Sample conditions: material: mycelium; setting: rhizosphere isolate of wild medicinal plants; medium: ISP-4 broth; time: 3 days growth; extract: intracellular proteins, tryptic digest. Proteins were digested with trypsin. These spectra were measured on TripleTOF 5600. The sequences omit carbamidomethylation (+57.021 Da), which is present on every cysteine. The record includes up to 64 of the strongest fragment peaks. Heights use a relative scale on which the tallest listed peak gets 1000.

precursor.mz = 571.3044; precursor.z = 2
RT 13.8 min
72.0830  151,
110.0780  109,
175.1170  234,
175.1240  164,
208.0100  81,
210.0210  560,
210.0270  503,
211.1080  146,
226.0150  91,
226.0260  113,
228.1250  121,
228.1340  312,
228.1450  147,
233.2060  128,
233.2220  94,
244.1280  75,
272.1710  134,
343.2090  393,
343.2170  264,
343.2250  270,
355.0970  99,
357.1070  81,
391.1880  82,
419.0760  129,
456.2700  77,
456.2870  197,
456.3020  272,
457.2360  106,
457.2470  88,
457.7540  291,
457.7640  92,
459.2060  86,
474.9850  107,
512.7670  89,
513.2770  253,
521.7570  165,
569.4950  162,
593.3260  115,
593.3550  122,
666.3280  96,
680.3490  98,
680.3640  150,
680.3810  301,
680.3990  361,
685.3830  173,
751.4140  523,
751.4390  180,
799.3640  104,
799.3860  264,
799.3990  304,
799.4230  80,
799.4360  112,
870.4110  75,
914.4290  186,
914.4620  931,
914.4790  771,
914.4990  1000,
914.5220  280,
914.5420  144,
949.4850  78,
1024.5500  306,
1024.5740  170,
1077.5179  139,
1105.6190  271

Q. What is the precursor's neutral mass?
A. Subtract 1.00728 from the m/z and multiply the result by 2: 1140.594 Da.

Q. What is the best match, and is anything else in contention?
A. VQYASHLAPR, probability 99%

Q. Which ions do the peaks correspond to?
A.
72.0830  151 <immonium V>,
110.0780  109 <unassigned>,
175.1170  234 <y1>,
175.1240  164 <unassigned>,
208.0100  81 <unassigned>,
210.0210  560 <unassigned>,
210.0270  503 <unassigned>,
211.1080  146 <b2-17>,
226.0150  91 <unassigned>,
226.0260  113 <unassigned>,
228.1250  121 <unassigned>,
228.1340  312 <b2>,
228.1450  147 <unassigned>,
233.2060  128 <unassigned>,
233.2220  94 <unassigned>,
244.1280  75 <unassigned>,
272.1710  134 <y2>,
343.2090  393 <y3>,
343.2170  264 <unassigned>,
343.2250  270 <unassigned>,
355.0970  99 <unassigned>,
357.1070  81 <unassigned>,
391.1880  82 <unassigned>,
419.0760  129 <unassigned>,
456.2700  77 <unassigned>,
456.2870  197 <y4>,
456.3020  272 <unassigned>,
457.2360  106 <unassigned>,
457.2470  88 <unassigned>,
457.7540  291 <y8^2+>,
457.7640  92 <unassigned>,
459.2060  86 <unassigned>,
474.9850  107 <unassigned>,
512.7670  89 <y9-18^2+>,
513.2770  253 <unassigned>,
521.7570  165 <unassigned>,
569.4950  162 <unassigned>,
593.3260  115 <unassigned>,
593.3550  122 <y5>,
666.3280  96 <unassigned>,
680.3490  98 <unassigned>,
680.3640  150 <unassigned>,
680.3810  301 <y6>,
680.3990  361 <unassigned>,
685.3830  173 <unassigned>,
751.4140  523 <y7>,
751.4390  180 <unassigned>,
799.3640  104 <unassigned>,
799.3860  264 <unassigned>,
799.3990  304 <b7>,
799.4230  80 <unassigned>,
799.4360  112 <unassigned>,
870.4110  75 <unassigned>,
914.4290  186 <unassigned>,
914.4620  931 <unassigned>,
914.4790  771 <y8>,
914.4990  1000 <unassigned>,
914.5220  280 <unassigned>,
914.5420  144 <unassigned>,
949.4850  78 <b9-18>,
1024.5500  306 <y9-18>,
1024.5740  170 <unassigned>,
1077.5179  139 <unassigned>,
1105.6190  271 <unassigned>

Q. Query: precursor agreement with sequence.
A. Theoretical m/z = 571.3093, thus error = -8.5 ppm.

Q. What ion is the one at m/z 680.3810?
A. m/z 680.3810: y6, the last 6 residues (SHLAPR), charge 1+.

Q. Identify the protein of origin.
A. Regulatory protein (SGL43_03883, A0ABM9GZW3), residues 98 to 107; the same sequence is also encoded elsewhere (other genes: 2).

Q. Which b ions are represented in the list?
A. b2 and b7.